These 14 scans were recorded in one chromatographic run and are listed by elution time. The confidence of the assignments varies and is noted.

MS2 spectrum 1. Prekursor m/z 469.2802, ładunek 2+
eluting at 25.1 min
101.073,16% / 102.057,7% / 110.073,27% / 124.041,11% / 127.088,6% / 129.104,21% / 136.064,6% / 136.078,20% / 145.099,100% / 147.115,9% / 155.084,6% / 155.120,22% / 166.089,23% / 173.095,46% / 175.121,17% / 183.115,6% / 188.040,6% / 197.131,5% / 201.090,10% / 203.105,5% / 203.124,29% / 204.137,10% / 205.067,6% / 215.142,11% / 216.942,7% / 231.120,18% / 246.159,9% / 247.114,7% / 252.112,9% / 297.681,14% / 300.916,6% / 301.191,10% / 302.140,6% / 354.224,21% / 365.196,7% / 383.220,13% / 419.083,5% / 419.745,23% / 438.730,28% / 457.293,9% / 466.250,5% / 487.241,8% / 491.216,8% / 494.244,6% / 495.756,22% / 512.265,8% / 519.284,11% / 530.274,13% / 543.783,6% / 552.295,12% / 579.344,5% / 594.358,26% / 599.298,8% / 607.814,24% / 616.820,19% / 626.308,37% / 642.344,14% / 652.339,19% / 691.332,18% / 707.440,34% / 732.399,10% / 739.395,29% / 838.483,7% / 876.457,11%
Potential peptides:
1) VMLHRPGK (confidence 0.99)
Precursor mass error: +14.0 ppm | Matched intensity: 27%
Matched peaks:
110.073: immonium H
129.104: y1-H2O
147.115: y1
203.124: a2
204.137: y2
231.120: b2
297.681: y5^2+
301.191: y3
354.224: y6^2+
419.745: y7^2+
457.293: y4
594.358: y5
707.440: y6
838.483: y7

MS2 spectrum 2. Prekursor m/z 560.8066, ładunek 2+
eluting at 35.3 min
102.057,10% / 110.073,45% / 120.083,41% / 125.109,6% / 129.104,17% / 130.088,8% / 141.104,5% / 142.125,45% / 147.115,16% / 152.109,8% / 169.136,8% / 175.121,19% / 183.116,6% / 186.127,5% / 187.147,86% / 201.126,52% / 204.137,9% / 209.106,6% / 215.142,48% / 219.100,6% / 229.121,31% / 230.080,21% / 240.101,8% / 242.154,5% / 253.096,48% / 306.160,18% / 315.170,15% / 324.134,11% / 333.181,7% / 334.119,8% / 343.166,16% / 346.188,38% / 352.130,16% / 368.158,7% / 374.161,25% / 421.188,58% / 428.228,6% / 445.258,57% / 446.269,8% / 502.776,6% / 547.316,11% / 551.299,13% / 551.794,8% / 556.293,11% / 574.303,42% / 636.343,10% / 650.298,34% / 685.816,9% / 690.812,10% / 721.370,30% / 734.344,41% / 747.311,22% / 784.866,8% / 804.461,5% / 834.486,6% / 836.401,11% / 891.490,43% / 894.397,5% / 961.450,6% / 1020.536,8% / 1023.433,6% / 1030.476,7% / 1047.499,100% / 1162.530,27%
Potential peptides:
1) VESGSITLEGK with an M+1 precursor (confidence 0.99)
Matched intensity: 20%
Matched peaks:
102.057: immonium E
129.104: y1-H2O
130.088: y1-NH3
147.115: y1
186.127: y2-H2O
201.126: a2
204.137: y2
229.121: b2
315.170: y3-H2O
333.181: y3
446.269: y4
547.316: y5
551.299: precursor-H2O^2+
551.794: precursor-NH3^2+
804.461: y8
891.490: y9
1020.536: y10

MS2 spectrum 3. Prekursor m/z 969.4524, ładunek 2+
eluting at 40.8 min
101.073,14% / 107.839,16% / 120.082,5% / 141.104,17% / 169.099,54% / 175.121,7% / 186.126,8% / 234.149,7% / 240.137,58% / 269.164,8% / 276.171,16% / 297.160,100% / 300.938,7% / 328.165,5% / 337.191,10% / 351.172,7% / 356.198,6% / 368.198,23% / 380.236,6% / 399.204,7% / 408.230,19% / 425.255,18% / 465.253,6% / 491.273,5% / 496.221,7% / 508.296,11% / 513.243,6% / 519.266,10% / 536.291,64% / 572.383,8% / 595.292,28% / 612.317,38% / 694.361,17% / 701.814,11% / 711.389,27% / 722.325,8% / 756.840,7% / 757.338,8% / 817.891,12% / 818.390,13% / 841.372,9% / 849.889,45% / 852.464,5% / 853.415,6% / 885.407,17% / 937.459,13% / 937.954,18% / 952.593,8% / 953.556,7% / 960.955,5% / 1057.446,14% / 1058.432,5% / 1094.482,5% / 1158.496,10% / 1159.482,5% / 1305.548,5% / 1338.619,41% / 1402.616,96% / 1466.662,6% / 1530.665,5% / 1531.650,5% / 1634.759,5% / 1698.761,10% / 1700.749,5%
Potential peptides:
1) PAAPAQPFTSTM(+15.99)GEMETR (confidence 0.95)
Precursor mass error: +12.6 ppm | Matched intensity: 71%
Matched peaks:
101.073: immonium Q
120.082: immonium F
141.104: a2
169.099: b2
175.121: y1
240.137: b3
276.171: y2
297.160: int. PAQ
337.191: b4
368.198: int. APAQ
380.236: a5
408.230: b5
508.296: a6
519.266: b6-NH3
536.291: b6
701.814: y12^2+
722.325: y6
756.840: y13-H2O^2+
757.338: y13-H2O^2+ isotope
817.891: y15-CH4SO^2+
818.390: y15-CH4SO^2+ isotope
841.372: y15-NH3^2+
849.889: y15^2+
885.407: y16^2+
937.459: precursor-CH4SO^2+
937.954: precursor-CH4SO^2+ isotope
1057.446: y9
1158.496: y10
1338.619: y12-CH4SO
1402.616: y12
1530.665: y13
1698.761: y15

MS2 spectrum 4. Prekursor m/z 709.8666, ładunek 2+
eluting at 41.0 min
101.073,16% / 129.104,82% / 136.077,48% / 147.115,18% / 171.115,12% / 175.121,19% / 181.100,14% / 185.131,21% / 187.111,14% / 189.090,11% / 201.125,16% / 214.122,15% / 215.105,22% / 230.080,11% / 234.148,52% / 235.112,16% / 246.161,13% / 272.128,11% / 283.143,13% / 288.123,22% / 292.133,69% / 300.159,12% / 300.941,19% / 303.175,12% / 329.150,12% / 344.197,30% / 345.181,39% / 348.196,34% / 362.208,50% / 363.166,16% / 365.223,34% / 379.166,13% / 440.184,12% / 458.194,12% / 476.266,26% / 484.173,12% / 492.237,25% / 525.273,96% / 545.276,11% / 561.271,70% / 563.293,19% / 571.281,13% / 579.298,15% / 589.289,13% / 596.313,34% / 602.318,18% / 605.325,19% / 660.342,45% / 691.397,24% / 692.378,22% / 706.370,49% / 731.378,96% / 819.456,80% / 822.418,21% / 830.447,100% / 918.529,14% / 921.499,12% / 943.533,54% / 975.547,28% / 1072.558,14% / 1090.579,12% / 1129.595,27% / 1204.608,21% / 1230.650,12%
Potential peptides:
1) TSTGEIVAVGEEAR (confidence 0.99)
Precursor mass error: +9.7 ppm | Matched intensity: 30%
Matched peaks:
175.121: y1
189.090: b2
246.161: y2
272.128: b3-H2O
288.123: int. TGE
300.159: int. GEI
329.150: b4-H2O
458.194: b5-H2O
561.271: y5
571.281: b6-H2O
589.289: b6
660.342: y6
731.378: y7
830.447: y8
943.533: y9
1129.595: y11
1230.650: y12

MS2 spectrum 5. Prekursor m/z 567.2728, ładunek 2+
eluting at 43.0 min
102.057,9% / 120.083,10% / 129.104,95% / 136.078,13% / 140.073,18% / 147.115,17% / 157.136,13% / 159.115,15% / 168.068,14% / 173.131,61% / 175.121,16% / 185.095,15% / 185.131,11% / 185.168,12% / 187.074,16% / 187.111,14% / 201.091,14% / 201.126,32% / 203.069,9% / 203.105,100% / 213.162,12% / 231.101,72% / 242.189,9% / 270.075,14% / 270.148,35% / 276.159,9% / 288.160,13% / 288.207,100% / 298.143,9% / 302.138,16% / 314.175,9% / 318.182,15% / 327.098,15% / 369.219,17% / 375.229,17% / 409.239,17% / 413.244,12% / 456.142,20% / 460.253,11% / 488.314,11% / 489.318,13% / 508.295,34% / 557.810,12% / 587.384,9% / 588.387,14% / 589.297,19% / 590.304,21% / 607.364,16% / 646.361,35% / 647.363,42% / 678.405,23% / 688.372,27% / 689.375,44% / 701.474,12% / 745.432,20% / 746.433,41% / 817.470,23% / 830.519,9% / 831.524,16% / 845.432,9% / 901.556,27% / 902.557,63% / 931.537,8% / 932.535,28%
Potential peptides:
1) DN(-17.03)GGEAVGLYR (confidence 0.40)
Matched peaks:
102.057: immonium E
136.078: immonium Y
175.121: y1
270.075: b3
327.098: b4
456.142: b5
508.295: y4
607.364: y5
678.405: y6

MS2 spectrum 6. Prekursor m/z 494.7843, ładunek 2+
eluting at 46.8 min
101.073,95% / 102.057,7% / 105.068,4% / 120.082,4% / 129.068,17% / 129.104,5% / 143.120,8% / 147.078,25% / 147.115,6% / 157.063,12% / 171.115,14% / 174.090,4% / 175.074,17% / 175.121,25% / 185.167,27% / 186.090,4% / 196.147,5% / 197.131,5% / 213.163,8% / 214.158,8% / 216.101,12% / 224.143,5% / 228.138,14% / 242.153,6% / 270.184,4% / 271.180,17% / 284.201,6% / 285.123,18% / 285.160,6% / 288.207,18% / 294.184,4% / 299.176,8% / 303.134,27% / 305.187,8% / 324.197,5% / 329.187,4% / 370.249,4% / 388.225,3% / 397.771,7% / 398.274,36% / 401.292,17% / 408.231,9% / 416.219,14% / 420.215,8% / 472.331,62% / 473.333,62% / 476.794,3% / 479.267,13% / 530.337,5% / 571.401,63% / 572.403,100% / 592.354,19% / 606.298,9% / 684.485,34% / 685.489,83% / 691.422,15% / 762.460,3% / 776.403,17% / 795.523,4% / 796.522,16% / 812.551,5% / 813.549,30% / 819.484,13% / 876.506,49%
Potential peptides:
1) VIGIWN(+0.98)SAK (confidence 0.85)
Precursor mass error: +15.3 ppm | Matched intensity: 8%
Matched peaks:
129.104: y1-H2O
147.115: y1
185.167: a2
213.163: b2
270.184: b3
305.187: y3
420.215: y4
606.298: y5
776.403: y7

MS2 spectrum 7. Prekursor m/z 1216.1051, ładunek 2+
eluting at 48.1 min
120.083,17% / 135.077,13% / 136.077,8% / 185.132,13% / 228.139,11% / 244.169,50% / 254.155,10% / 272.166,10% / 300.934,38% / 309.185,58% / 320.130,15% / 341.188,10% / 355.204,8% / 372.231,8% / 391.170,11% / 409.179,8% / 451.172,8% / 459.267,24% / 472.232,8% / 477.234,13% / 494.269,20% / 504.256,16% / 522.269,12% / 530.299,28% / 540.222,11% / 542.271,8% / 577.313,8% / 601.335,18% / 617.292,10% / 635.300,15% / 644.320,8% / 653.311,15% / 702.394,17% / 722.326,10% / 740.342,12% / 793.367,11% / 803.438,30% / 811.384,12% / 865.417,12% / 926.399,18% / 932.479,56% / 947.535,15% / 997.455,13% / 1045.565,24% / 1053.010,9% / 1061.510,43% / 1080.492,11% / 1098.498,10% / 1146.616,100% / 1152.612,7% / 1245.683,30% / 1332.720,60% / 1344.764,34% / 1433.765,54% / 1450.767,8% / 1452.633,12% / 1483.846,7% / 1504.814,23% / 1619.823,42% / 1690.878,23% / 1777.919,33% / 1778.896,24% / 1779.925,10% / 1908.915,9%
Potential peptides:
1) LASSYMSADATSVTIETTAASQPK with an M+1 precursor (confidence 0.99)
Matched intensity: 68%
Matched peaks:
136.077: immonium Y
185.132: b2
244.169: y2
254.155: b3-H2O
272.166: b3
341.188: b4-H2O
355.204: y3-NH3
372.231: y3
409.179: int. ASSY
459.267: y4
494.269: a5
504.256: b5-H2O
522.269: b5
530.299: y5
601.335: y6
635.300: b6-H2O
653.311: b6
702.394: y7
722.326: b7-H2O
740.342: b7
793.367: b8-H2O
803.438: y8
811.384: b8
926.399: b9
932.479: y9
997.455: b10
1045.565: y10
1080.492: b11-H2O
1098.498: b11
1146.616: y11
1245.683: y12
1332.720: y13
1433.765: y14
1504.814: y15
1619.823: y16
1690.878: y17
1777.919: y18
1908.915: y19

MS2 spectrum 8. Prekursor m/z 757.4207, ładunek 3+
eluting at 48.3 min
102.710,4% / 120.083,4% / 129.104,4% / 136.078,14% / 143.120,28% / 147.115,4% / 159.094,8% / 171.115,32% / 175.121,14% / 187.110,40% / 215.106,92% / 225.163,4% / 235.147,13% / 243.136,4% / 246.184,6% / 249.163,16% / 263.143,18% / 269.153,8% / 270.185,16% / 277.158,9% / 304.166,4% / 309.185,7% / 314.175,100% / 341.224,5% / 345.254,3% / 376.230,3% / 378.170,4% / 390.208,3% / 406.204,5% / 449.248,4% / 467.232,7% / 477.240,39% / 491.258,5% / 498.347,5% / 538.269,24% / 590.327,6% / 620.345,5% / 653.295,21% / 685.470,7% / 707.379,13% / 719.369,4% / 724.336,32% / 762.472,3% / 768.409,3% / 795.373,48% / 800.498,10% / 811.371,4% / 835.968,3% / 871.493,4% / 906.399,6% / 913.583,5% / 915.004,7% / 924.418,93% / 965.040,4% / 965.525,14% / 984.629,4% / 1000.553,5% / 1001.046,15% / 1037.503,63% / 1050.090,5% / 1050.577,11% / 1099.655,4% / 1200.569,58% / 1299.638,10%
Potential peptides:
1) AVVATSAEEANKN(+0.98)AIDGGILVVK (confidence 0.95)
Precursor mass error: +10.4 ppm | Matched intensity: 17%
Matched peaks:
129.104: y1-H2O
143.120: a2
147.115: y1
171.115: b2
246.184: y2
270.185: b3
341.224: b4
345.254: y3
685.470: y7
800.498: y8
835.968: y16^2+
913.583: y9
915.004: y18^2+
965.525: y19^2+
984.629: y10
1001.046: y20^2+
1050.577: y21^2+
1099.655: y11

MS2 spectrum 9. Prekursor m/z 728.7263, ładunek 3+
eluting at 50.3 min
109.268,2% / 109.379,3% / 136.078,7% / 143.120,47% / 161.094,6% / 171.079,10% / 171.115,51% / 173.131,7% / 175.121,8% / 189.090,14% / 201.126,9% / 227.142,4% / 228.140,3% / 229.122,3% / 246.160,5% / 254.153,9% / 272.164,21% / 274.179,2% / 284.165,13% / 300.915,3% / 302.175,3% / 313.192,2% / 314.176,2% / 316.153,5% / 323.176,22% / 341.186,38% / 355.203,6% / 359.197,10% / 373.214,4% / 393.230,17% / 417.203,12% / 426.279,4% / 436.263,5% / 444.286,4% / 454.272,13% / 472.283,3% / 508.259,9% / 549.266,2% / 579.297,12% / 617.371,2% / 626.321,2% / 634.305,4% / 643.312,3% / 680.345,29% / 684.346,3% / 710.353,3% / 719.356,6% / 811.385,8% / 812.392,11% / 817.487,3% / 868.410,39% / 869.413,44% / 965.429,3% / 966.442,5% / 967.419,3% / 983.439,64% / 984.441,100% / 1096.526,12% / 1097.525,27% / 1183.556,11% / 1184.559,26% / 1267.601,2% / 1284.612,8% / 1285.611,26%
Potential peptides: no reliable match

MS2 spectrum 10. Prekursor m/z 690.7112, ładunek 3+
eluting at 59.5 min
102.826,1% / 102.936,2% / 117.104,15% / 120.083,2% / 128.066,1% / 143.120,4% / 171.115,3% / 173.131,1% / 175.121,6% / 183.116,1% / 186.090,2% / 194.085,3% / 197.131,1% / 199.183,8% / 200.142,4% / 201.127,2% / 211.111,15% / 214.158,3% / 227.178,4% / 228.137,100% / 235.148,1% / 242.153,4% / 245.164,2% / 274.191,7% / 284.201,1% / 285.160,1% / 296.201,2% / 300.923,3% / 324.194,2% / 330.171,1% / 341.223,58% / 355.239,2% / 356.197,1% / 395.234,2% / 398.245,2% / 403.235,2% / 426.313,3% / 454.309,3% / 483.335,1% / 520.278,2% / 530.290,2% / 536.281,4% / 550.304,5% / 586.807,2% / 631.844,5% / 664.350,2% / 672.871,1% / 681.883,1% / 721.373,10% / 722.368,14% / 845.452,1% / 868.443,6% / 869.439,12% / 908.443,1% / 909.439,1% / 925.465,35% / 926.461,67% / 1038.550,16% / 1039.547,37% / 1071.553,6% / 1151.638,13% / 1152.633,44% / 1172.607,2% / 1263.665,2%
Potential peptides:
1) GLGQLTVEVTPEAMLHFAR with an M+1 precursor (confidence 0.85)
Matched intensity: 24%
Matched peaks:
120.083: immonium F
143.120: a2
171.115: b2
175.121: y1
200.142: a3
228.137: b3
330.171: int. TVE
356.197: b4
530.290: y4
536.281: y9^2+
586.807: y10^2+
845.452: y7
1071.553: y9
1172.607: y10

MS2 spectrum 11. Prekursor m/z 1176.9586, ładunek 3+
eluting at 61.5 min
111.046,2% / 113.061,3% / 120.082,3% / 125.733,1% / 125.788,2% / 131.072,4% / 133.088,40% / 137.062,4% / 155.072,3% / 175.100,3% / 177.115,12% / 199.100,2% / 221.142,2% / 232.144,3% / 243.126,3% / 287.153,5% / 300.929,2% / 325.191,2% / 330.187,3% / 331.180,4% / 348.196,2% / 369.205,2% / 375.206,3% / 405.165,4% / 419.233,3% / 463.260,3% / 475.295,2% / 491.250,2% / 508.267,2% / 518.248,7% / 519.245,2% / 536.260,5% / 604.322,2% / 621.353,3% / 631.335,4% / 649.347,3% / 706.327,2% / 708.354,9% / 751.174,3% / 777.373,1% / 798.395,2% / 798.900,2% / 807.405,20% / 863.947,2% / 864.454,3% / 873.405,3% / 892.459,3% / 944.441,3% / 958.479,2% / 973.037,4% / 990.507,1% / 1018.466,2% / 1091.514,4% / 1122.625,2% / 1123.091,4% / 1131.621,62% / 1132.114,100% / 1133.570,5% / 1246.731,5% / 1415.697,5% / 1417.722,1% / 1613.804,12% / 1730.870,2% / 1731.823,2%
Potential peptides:
1) LIFQLEPLMLMADDLGIPFKRELMDYTWK with an M+2 precursor (confidence 0.45)
2) LIFQ(+0.98)LEPLMLMADDLGIPFKRELMDYTWK with an M+1 precursor (confidence 0.10)
The extra dalton could be deamidation or an isotope peak.
Matched peaks under the best match:
120.082: immonium F
798.395: y12-H2O^2+
798.900: y12-NH3^2+
807.405: y12^2+
863.947: y13^2+
864.454: y13^2+ isotope
892.459: y14^2+
1613.804: y12

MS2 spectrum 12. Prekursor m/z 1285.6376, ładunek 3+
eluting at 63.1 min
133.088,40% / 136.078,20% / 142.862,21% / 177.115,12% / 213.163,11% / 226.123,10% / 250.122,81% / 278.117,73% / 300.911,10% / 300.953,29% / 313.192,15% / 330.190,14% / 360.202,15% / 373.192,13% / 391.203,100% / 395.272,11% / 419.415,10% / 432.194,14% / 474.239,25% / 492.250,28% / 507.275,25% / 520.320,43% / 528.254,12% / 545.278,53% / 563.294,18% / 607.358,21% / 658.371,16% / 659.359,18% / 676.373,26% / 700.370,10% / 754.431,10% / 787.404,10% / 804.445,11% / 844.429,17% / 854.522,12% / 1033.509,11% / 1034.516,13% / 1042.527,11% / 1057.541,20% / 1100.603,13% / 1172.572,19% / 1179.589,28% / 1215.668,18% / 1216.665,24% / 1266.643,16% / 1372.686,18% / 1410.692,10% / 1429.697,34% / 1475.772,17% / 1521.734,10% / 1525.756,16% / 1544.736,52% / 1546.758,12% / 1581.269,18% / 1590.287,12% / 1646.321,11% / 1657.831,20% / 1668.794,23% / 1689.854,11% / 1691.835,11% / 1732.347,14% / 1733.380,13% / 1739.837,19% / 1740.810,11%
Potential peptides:
1) NYLTALQTEMEQHPDAQLLLN(+0.98)GSIDSSEFSPYIK with an M+1 precursor (confidence 0.90)
Matched intensity: 61%
Matched peaks:
136.078: immonium Y
250.122: a2
278.117: b2
313.192: int. ALQ
373.192: b3-H2O
391.203: b3
474.239: b4-H2O
492.250: b4
520.320: y4
545.278: b5-H2O
563.294: b5
607.358: y5
658.371: b6-H2O
659.359: b6-NH3
676.373: b6
754.431: y6
787.404: b7-NH3
804.445: b7
1033.509: b18-H2O^2+
1034.516: b9
1057.541: y9
1172.572: y10
1372.686: y12
1410.692: y25^2+
1429.697: y13
1525.756: y27^2+
1544.736: y14
1581.269: y28-NH3^2+
1646.321: y29^2+
1657.831: y15
1732.347: y31^2+

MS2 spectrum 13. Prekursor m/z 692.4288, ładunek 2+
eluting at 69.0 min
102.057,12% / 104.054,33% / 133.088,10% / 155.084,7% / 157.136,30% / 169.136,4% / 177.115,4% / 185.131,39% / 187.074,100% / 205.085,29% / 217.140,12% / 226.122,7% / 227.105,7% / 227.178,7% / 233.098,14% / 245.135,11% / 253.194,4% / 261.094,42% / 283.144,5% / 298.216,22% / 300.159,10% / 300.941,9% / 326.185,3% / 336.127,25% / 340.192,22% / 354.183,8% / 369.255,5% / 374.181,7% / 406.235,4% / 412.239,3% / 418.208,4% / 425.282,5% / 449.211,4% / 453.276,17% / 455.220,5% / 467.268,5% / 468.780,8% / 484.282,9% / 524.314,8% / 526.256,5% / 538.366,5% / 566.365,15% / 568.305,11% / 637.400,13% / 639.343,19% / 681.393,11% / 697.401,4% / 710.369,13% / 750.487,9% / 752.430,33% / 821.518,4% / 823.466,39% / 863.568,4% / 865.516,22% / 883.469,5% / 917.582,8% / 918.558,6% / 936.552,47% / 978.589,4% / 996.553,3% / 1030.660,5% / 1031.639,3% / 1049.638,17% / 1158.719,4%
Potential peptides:
1) PGAGALTALLIASTK (confidence 0.60)
2) PGAGALTALIIASTK (confidence 0.30)
Mass alone cannot separate the I and L versions.
Matched peaks under the best match:
155.084: b2
226.122: b3
283.144: b4
326.185: a5
354.183: b5
406.235: y4
467.268: b6
568.305: b7
639.343: b8
752.430: b9
865.516: b10
917.582: y9
978.589: b11
1030.660: y10
1031.639: b12-H2O
1049.638: b12
1158.719: y12

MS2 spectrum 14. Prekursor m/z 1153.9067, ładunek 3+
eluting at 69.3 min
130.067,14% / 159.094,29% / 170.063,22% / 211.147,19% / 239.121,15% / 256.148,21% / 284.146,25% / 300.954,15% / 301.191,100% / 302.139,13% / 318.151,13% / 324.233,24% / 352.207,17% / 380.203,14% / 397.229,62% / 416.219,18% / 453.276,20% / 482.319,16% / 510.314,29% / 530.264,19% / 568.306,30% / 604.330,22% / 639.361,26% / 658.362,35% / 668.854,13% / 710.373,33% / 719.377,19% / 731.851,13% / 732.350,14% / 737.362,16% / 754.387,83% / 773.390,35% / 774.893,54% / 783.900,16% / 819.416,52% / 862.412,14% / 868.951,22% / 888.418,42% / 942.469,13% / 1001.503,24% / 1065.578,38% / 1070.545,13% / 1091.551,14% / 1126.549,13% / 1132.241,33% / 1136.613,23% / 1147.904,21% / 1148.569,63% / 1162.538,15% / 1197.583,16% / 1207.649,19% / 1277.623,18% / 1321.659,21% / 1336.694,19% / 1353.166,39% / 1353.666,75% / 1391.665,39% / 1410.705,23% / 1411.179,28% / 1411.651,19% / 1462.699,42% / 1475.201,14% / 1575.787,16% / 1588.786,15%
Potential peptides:
1) PWLLEDPTIAAETEAVM(+15.99)LANEFIDDKNDGPK with an M+1 precursor (confidence 0.45)
2) WPLLEDPTIAAETEAVM(+15.99)LANEFIDDKNDGPK with an M+1 precursor (confidence 0.25)
Two adjacent residues could be the other way round.
Matched peaks under the best match:
159.094: immonium W
256.148: a2
284.146: b2
301.191: y3
302.139: int. AET
318.151: int. AVM(+15.99)
397.229: b3
416.219: y4
482.319: a4
510.314: b4
530.264: y5
639.361: b5
658.362: y6
731.851: y13^2+
732.350: y13^2+ isotope
754.387: b6
773.390: y7
888.418: y8
1001.503: y9
1065.578: b9
1126.549: y20^2+
1132.241: precursor-CH4SO^3+
1136.613: b10
1147.904: precursor-NH3^3+
1148.569: y10
1197.583: y22^2+
1207.649: b11
1277.623: y11
1336.694: b12
1353.166: y25^2+
1353.666: y25^2+ isotope
1391.665: y12
1462.699: y13
1475.201: y27^2+
1575.787: y14

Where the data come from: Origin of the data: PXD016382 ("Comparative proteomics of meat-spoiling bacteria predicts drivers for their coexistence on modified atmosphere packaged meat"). The sample: material: bacterial cells; medium: meat simulation medium; time: exponential growth phase. The peptides result from digestion with trypsin. The spectra come from Q Exactive HF-X, and fragmentation was by HCD.